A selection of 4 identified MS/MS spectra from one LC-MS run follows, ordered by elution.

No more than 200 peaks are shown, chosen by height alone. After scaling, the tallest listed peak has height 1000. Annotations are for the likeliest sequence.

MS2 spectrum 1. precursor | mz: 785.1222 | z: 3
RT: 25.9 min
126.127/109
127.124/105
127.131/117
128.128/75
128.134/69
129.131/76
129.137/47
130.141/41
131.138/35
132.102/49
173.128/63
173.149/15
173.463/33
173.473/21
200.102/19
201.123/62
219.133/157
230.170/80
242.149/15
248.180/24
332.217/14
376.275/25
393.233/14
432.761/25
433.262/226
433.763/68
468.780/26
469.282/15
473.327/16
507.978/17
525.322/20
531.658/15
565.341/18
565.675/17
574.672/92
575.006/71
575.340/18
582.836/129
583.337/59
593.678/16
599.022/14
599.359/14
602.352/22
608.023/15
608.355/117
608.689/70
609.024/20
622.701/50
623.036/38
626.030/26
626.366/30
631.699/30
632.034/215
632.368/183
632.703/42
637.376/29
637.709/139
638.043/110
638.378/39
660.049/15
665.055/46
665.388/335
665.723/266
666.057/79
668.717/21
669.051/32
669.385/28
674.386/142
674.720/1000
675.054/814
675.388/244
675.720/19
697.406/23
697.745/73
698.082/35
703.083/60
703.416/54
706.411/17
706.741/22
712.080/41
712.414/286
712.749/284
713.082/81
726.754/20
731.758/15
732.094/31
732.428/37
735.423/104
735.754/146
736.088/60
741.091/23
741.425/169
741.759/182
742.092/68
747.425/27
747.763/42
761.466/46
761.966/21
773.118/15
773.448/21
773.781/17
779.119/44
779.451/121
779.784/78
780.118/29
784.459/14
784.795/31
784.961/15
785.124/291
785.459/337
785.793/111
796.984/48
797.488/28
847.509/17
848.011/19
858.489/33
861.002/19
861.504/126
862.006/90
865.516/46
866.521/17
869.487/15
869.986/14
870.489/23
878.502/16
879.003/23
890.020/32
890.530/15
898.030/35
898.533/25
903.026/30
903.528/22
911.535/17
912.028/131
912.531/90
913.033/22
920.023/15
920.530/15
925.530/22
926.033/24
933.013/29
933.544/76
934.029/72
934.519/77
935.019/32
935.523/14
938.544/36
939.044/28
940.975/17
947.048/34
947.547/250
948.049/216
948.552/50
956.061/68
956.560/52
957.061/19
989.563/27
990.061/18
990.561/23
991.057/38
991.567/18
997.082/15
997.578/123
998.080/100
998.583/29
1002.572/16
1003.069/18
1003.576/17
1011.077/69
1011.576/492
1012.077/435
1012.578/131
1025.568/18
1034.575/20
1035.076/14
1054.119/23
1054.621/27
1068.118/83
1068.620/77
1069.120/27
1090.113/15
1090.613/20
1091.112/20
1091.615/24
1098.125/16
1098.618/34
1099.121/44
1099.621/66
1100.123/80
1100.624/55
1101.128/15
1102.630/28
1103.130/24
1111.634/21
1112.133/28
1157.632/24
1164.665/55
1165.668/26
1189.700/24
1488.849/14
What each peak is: tag reporter = 126.127, tag reporter = 127.124, tag reporter = 127.131, tag reporter = 128.128, tag reporter = 128.134, tag reporter = 129.131, tag reporter = 129.137, tag reporter = 130.141, tag reporter = 131.138, y1 = 132.102, y2-18 = 201.123, y2 = 219.133, cleaved tag = 230.170, y3 = 332.217, b1 = 393.233, b3^2 = 433.262, b3^2 13C = 433.763, b4^2 = 468.780, b4^2 13C = 469.282, b5^2 = 525.322, b6^2 = 582.836, b6^2 13C = 583.337, b7^2 = 761.466, b7^2 13C = 761.966, parent-18^3 = 779.119, parent-17^3 = 779.451, parent-17^3 13C = 779.784, parent-17^3 13C2 = 780.118, parent^3 = 785.124, parent^3 13C = 785.459, parent^3 13C2 = 785.793, b8^2 = 796.984, b8^2 13C = 797.488, b3-18 = 847.509, b9^2 = 861.504, b9^2 13C = 862.006, b3 = 865.516, b3 13C = 866.521, b10-18^2 = 903.026, b10-18^2 13C = 903.528, b10^2 = 912.028, b10^2 13C = 912.531, b10^2 13C2 = 913.033, b11-18^2 = 938.544, b11-18^2 13C = 939.044, b11^2 = 947.547, b11^2 13C = 948.049, b11^2 13C2 = 948.552, b12-18^2 = 1002.572, b12-18^2 13C = 1003.069, b12-18^2 13C2 = 1003.576, b12^2 = 1011.576, b12^2 13C = 1012.077, b12^2 13C2 = 1012.578, b13^2 = 1068.118, b13^2 13C = 1068.620, b13^2 13C2 = 1069.120, b14-18^2 = 1102.630, b14-18^2 13C = 1103.130, b14^2 = 1111.634, b14^2 13C = 1112.133, b6 = 1164.665, b6 13C = 1165.668, y9 = 1189.700, y12 = 1488.849
Possible identities:
1. [TMT6plex]-YK[TMT6plex]DALDK[TMT6plex]AETAQLSI (prob. 0.99)
Modifications: a TMT 6/10/11-plex tag on the N-terminus, a TMT 6/10/11-plex tag on K2 and a TMT 6/10/11-plex tag on K7
Chemical formula: C97[13C]12H180N21[15N]3O32
Calculated mass: 2352.3509 Da
Precursor error: -2.6 ppm
Organism: Chaetomium thermophilum

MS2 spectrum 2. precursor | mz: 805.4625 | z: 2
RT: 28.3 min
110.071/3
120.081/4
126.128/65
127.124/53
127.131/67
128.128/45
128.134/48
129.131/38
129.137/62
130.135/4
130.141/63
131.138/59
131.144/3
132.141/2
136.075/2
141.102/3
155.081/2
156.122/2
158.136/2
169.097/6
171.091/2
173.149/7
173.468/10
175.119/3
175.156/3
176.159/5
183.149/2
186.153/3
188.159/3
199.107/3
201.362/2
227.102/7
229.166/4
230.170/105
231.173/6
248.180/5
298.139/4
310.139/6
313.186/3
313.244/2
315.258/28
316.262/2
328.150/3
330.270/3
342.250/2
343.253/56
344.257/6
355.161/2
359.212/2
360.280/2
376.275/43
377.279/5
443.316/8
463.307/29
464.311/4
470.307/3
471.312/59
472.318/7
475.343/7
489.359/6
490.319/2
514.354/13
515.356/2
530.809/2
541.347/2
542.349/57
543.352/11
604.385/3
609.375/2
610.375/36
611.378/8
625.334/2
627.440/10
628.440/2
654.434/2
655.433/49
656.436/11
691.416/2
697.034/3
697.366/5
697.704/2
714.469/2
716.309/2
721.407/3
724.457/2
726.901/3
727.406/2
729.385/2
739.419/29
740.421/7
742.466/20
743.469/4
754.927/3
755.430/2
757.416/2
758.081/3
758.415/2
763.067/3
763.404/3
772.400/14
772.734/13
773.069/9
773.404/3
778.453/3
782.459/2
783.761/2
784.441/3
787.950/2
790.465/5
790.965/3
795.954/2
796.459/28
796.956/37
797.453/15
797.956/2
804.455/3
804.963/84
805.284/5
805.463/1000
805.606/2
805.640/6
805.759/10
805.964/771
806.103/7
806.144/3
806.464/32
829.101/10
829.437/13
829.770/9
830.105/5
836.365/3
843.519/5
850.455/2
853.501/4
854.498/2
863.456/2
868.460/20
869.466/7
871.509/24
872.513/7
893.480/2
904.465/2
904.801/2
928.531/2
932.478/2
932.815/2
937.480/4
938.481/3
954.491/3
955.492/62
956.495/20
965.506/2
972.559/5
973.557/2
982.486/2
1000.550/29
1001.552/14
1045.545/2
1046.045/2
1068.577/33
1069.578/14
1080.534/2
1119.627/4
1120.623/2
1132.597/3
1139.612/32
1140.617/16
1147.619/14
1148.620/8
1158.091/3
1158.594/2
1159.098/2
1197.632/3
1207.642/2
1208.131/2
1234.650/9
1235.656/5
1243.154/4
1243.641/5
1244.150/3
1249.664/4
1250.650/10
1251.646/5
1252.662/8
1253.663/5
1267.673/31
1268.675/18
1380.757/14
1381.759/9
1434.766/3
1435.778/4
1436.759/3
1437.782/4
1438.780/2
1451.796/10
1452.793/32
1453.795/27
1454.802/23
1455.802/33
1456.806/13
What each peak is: imm F = 120.081, tag reporter = 126.128, tag reporter = 127.124, tag reporter = 127.131, tag reporter = 128.128, tag reporter = 128.134, tag reporter = 129.131, tag reporter = 129.137, tag reporter = 130.135, tag reporter = 130.141, tag reporter = 131.138, tag reporter = 131.144, tag reporter 13C = 132.141, cleaved tag = 230.170, cleaved tag 13C = 231.173, int. QAL = 313.186, a1 = 315.258, a1 13C = 316.262, b1 = 343.253, b1 13C = 344.257, y1 = 376.275, y1 13C = 377.279, a2 = 443.316, y2 = 463.307, y2 13C = 464.311, b2 = 471.312, b2 13C = 472.318, a3 = 514.354, a3 13C = 515.356, b3 = 542.349, b3 13C = 543.352, y3 = 610.375, y3 13C = 611.378, y9-18^2 = 625.334, a4 = 627.440, a4 13C = 628.440, b4 = 655.433, b4 13C = 656.436, a5 = 714.469, y4-18 = 721.407, b5-18 = 724.457, y4 = 739.419, y4 13C = 740.421, b5 = 742.466, b5 13C = 743.469, parent-18^2 = 796.459, parent-17^2 = 796.956, parent-17^2 13C = 797.453, parent-17^2 13C2 = 797.956, parent^2 = 805.463, y5-18 = 850.455, b6-18 = 853.501, b6-18 13C = 854.498, y5 = 868.460, y5 13C = 869.466, b6 = 871.509, b6 13C = 872.513, y6-18 = 937.480, y6-18 13C = 938.481, y6 = 955.492, y6 13C = 956.495, a7 = 972.559, a7 13C = 973.557, b7 = 1000.550, b7 13C = 1001.552, y7 = 1068.577, y7 13C = 1069.578, a8 = 1119.627, a8 13C = 1120.623, y8 = 1139.612, y8 13C = 1140.617, b8 = 1147.619, b8 13C = 1148.620, b9 = 1234.650, b9 13C = 1235.656, y9-18 = 1249.664, y9-17 = 1250.650, y9-17 13C = 1251.646, y9 = 1267.673, y9 13C = 1268.675
Possible identities:
1. [TMT6plex]-LQALSEEFSK[TMT6plex] (prob. 0.99)
Modifications: a TMT 6/10/11-plex tag on the N-terminus and a TMT 6/10/11-plex tag on K10
Chemical formula: C67[13C]8H122N14[15N]2O22
Calculated mass: 1608.9129 Da
Precursor error: -1.5 ppm
Organism: Chaetomium thermophilum

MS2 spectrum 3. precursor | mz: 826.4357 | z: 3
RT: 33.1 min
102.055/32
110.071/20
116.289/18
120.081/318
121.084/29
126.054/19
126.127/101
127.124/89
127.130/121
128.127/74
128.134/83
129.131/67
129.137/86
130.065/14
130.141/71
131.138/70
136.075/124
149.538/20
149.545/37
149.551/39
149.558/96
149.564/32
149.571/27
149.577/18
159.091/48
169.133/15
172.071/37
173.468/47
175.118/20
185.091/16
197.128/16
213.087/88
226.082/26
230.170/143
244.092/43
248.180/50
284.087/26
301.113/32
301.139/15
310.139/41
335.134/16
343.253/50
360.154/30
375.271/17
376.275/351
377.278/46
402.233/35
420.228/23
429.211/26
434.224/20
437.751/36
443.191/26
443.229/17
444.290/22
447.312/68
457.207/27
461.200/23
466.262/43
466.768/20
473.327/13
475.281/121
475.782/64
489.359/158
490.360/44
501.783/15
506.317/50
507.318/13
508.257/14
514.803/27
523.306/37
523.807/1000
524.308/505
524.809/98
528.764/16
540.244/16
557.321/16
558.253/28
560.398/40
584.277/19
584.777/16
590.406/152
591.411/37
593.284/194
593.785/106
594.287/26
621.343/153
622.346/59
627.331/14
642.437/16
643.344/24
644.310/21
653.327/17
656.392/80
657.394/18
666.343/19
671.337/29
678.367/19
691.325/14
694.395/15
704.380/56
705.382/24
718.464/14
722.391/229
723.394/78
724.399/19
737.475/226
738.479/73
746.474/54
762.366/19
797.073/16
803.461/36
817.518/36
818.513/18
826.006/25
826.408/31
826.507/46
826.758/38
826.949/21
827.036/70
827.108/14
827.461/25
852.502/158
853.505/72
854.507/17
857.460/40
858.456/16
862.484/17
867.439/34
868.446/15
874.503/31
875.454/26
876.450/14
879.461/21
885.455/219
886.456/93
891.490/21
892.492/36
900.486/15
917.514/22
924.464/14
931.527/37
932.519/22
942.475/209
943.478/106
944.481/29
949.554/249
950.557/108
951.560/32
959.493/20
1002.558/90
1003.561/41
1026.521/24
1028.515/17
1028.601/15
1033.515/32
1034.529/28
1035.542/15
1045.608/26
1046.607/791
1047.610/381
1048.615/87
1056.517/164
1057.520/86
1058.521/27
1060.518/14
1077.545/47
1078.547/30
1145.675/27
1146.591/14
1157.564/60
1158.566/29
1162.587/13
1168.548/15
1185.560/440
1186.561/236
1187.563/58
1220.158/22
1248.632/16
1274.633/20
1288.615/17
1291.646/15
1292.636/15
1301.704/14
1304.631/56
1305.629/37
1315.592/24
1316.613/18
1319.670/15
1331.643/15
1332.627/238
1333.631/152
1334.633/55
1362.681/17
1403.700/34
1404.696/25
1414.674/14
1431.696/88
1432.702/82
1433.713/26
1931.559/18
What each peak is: imm E = 102.055, imm F = 120.081, imm F 13C = 121.084, tag reporter = 126.127, tag reporter = 127.124, tag reporter = 127.130, tag reporter = 128.127, tag reporter = 128.134, tag reporter = 129.131, tag reporter = 129.137, tag reporter = 130.141, tag reporter = 131.138, imm Y = 136.075, int. VP-28 = 169.133, int. GN = 172.071, int. PD-28 = 185.091, int. VP = 197.128, int. PD = 213.087, int. NE-18 = 226.082, cleaved tag = 230.170, int. NE = 244.092, int. GNE = 301.113, int. PPD = 310.139, int. YGN = 335.134, b1 = 343.253, int. PDF = 360.154, y1 = 376.275, y1 13C = 377.278, int. PPDF = 457.207, int. PDFT = 461.200, y6^2 = 475.281, y6^2 13C = 475.782, y2 = 489.359, y2 13C = 490.360, b2 = 506.317, b2 13C = 507.318, y7-18^2 = 514.803, y7^2 = 523.807, y7^2 13C = 524.308, y7^2 13C2 = 524.809, int. PPDFT = 558.253, y3 = 590.406, y3 13C = 591.411, b3 = 621.343, b3 13C = 622.346, int. PPDFTI = 671.337, a4 = 694.395, b4-18 = 704.380, b4-18 13C = 705.382, b4 = 722.391, b4 13C = 723.394, b4 13C2 = 724.399, y4 = 737.475, y4 13C = 738.479, y5 = 852.502, y5 13C = 853.505, y5 13C2 = 854.507, a5 = 857.460, a5 13C = 858.456, b5-18 = 867.439, b5-18 13C = 868.446, b5 = 885.455, b5 13C = 886.456, b6-18 = 924.464, b6 = 942.475, b6 13C = 943.478, b6 13C2 = 944.481, y6 = 949.554, y6 13C = 950.557, y6 13C2 = 951.560, y7-18 = 1028.601, y7 = 1046.607, y7 13C = 1047.610, y7 13C2 = 1048.615, b7 = 1056.517, b7 13C = 1057.520, b7 13C2 = 1058.521, y8 = 1145.675, a8 = 1157.564, a8 13C = 1158.566, b8 = 1185.560, b8 13C = 1186.561, b8 13C2 = 1187.563, a9 = 1304.631, a9 13C = 1305.629, b9-17 = 1315.592, b9 = 1332.627, b9 13C = 1333.631, b9 13C2 = 1334.633, a10 = 1403.700, a10 13C = 1404.696, b10-17 = 1414.674, b10 = 1431.696, b10 13C = 1432.702, b10 13C2 = 1433.713
Possible identities:
1. [TMT6plex]-LYDTYGNEFVPPDFTIK[TMT6plex] (prob. 0.99)
Modifications: a TMT 6/10/11-plex tag on the N-terminus and a TMT 6/10/11-plex tag on K17
Chemical formula: C112[13C]8H175N21[15N]2O33
Calculated mass: 2476.2932 Da
Precursor error: -3.2 ppm
Organism: Chaetomium thermophilum

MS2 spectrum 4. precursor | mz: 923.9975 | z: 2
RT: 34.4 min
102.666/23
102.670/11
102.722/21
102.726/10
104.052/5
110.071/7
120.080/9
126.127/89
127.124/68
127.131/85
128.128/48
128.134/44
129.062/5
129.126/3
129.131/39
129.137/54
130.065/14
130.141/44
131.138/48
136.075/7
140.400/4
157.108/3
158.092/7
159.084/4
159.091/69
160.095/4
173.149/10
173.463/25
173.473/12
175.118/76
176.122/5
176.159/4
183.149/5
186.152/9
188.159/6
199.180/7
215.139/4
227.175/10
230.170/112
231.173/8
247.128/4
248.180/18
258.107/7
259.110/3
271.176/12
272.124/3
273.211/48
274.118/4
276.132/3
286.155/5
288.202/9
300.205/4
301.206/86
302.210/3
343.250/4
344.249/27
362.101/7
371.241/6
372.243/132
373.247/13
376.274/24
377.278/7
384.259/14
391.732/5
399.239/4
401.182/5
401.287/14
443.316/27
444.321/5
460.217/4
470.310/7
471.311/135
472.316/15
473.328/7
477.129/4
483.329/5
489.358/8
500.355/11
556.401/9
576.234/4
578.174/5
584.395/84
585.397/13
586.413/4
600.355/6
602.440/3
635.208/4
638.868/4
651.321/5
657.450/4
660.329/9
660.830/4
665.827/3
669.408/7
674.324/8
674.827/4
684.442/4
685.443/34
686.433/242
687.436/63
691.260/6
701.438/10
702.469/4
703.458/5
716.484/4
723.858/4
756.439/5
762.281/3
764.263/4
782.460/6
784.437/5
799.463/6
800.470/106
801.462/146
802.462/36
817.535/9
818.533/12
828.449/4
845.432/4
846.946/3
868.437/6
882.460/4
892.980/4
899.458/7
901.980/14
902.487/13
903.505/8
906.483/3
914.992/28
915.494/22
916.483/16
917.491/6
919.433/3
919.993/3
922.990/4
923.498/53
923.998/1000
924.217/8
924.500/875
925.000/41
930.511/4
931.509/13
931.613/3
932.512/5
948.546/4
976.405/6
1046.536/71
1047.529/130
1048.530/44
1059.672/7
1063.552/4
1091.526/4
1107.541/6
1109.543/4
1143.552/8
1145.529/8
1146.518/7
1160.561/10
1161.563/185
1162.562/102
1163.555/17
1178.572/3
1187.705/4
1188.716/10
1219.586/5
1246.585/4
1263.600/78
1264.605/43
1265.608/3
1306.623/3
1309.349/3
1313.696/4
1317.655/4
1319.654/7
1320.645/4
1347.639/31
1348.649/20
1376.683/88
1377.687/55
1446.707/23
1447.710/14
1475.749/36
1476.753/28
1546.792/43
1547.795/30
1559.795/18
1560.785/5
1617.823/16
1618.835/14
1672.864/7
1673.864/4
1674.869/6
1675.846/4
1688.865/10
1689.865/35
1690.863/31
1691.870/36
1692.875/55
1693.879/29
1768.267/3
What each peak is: imm M = 104.052, tag reporter = 126.127, tag reporter = 127.124, tag reporter = 127.131, tag reporter = 128.128, tag reporter = 128.134, tag reporter = 129.126, tag reporter = 129.131, tag reporter = 129.137, tag reporter = 130.141, tag reporter = 131.138, y1-18 = 157.108, y1-17 = 158.092, imm W = 159.091, imm W 13C = 160.095, y1 = 175.118, y1 13C = 176.122, int. LI-28 = 199.180, int. LT = 215.139, int. LI = 227.175, cleaved tag = 230.170, cleaved tag 13C = 231.173, y2-17 = 271.176, a1 = 273.211, int. WV = 286.155, y2 = 288.202, b1 = 301.206, b1 13C = 302.210, a2 = 344.249, int. DMD = 362.101, b2 = 372.243, b2 13C = 373.247, y3-17 = 384.259, int. WVL = 399.239, int. DWV = 401.182, y3 = 401.287, a3 = 443.316, a3 13C = 444.321, b3 = 471.311, b3 13C = 472.316, int. DMDD = 477.129, y4-17 = 483.329, y4 = 500.355, a4 = 556.401, b4 = 584.395, b4 13C = 585.397, a5 = 657.450, y5-17 = 669.408, b5 = 685.443, y5 = 686.433, y5 13C = 687.436, b6-18 = 782.460, y6-17 = 784.437, b6 = 800.470, y6 = 801.462, y6 13C = 802.462, y7-17 = 899.458, parent-18^2 = 914.992, parent-18^2 13C = 915.494, y7 = 916.483, y7 13C = 917.491, parent^2 = 923.998, parent^2 13C = 924.500, parent^2 13C2 = 925.000, b7 = 931.509, b7 13C = 932.512, b8 = 1046.536, y8 = 1047.529, y8 13C = 1048.530, b9-18 = 1143.552, y9-17 = 1145.529, b9 = 1161.563, b9 13C = 1162.562, y10-17 = 1246.585, y10 = 1263.600, y10 13C = 1264.605, y10 13C2 = 1265.608, a10 = 1319.654, b10 = 1347.639, b10 13C = 1348.649, y11 = 1376.683, y11 13C = 1377.687, b11 = 1446.707, b11 13C = 1447.710, y12 = 1475.749, y12 13C = 1476.753, y13 = 1546.792, y13 13C = 1547.795, b12 = 1559.795, b12 13C = 1560.785, b13 = 1672.864, b13 13C = 1673.864, b13 13C2 = 1674.869
Possible identities:
1. [TMT6plex]-AAVLTDMDDWVLIR (prob. 0.99)
Modifications: a TMT 6/10/11-plex tag on the N-terminus
Chemical formula: C80[13C]4H136N19[15N]O24S
Calculated mass: 1845.9862 Da
Precursor error: -3.1 ppm
Organism: Chaetomium thermophilum

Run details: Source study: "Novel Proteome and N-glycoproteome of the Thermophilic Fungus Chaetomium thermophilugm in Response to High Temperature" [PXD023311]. The material is from Thermochaetoides thermophila. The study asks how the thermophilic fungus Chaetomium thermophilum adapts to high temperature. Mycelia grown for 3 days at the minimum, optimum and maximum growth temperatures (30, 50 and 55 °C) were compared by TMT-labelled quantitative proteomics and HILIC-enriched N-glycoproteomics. Experimental condition: strain: CGMCC 3.17990; material: mycelium; medium: CCM medium; time: 3 days growth; temperature: 30, 50 and 55 °C mixed in one TMT set; fraction: 4. Digested with trypsin. Setup: Q Exactive Plus, HCD.